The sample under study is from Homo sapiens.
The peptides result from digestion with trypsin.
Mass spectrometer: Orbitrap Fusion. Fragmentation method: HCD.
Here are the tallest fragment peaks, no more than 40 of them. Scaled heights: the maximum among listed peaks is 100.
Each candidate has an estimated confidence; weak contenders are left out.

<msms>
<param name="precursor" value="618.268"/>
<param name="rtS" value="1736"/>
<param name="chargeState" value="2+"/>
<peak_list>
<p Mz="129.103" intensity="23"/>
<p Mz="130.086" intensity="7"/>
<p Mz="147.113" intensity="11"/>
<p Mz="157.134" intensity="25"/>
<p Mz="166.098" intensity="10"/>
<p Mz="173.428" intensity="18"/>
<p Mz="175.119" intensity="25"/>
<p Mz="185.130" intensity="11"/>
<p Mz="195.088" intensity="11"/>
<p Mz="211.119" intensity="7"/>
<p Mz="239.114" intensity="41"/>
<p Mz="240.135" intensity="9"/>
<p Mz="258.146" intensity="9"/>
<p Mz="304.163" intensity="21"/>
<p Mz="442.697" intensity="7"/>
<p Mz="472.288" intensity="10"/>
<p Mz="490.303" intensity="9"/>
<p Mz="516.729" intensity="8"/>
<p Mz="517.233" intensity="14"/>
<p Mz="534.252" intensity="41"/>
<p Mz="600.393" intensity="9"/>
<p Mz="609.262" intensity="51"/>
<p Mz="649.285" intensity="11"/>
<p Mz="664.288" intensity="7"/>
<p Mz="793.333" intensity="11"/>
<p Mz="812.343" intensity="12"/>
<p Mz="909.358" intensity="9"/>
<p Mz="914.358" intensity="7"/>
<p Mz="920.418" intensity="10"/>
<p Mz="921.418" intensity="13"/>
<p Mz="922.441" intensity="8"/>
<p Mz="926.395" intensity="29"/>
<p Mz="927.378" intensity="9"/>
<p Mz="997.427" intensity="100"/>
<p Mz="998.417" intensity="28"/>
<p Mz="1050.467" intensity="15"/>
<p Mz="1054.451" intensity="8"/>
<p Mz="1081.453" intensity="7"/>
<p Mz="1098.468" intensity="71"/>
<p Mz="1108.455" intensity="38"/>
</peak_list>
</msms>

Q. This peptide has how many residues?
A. 10 residues long.

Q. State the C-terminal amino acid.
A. Arginine [R].

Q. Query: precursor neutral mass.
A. The value is 1234.521 Da, the product of (m/z − 1.00728) and 2.

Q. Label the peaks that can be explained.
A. 175.119 [y1 +R], 304.163 [y2 +E], 534.252 [y4 +TE], 649.285 [y5 +D], 812.343 [y6 +Y], 926.395 [y7 +N], 997.427 [y8 +A], 1098.468 [y9 +T], 239.114 [b2 +HT], 517.233 [y4-NH3], 909.358 [y7-NH3], 1081.453 [y9-NH3], 914.358 [b8-H2O], 211.119 [a2], 609.262 [prec-H2O 2+]

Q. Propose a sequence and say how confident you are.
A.
  HTANYDTEER: 99%